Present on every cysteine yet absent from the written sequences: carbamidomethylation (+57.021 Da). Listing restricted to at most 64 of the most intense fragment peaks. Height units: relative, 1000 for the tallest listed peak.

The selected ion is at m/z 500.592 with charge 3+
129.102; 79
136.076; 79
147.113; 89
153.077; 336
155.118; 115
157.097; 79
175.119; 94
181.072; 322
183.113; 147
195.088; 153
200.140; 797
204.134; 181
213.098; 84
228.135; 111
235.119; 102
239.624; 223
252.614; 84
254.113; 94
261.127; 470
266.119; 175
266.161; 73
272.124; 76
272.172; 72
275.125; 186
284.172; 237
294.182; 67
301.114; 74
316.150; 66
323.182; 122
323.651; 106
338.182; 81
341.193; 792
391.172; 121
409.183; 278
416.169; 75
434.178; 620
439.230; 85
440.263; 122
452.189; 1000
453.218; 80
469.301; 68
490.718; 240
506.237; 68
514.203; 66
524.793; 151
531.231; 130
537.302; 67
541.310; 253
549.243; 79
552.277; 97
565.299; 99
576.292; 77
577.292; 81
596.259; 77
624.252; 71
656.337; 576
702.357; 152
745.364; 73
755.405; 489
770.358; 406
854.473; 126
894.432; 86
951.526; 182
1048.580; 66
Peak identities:
147.11 y1
204.13 y2
341.19 y3
440.26 y4
541.31 y5
656.34 y6
755.41 y7
854.47 y8
951.53 y9
1048.58 y10
524.79 y10++
181.07 b1
452.19 b4
549.24 b5
275.13 b5++
323.65 b6++
745.36 b7
129.10 y1-H2O
323.18 y3-H2O
434.18 b4-H2O
531.23 b5-H2O
266.12 b5-H2O++
153.08 a1
195.09 internal HG
254.11 internal PSS-H2O
272.12 internal PSS
294.18 internal PPV
316.15 internal VDT
338.18 internal TVH
565.30 internal PSSPPV
Sequence: [Carbamyl]-HPSSPPVVDTVHGK
How sure: 99%
Formula: C65H102N20O21
Protein: Liver carboxylesterase 1 (CES1, P23141)
Neutral mass: 1498.754 Da
Stretches of unproven order: P2-S4

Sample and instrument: Source organism: Homo sapiens. Proteins from tissues or cells fractionated by SDS-PAGE (gel bands) or tryptic peptides fractionated by basic pH reversed-phase chromatography; fractions analysed by LC-MS/MS on LTQ Orbitrap Velos or Elite with high-resolution MS and MS/MS. Sample conditions: clinical group: histologically normal; time: adult; material: monocytes; extract: basic reversed-phase peptide fractionation; method: basic reversed-phase fractionation, LTQ Orbitrap Elite; fraction: 22. Fragmentation: HCD.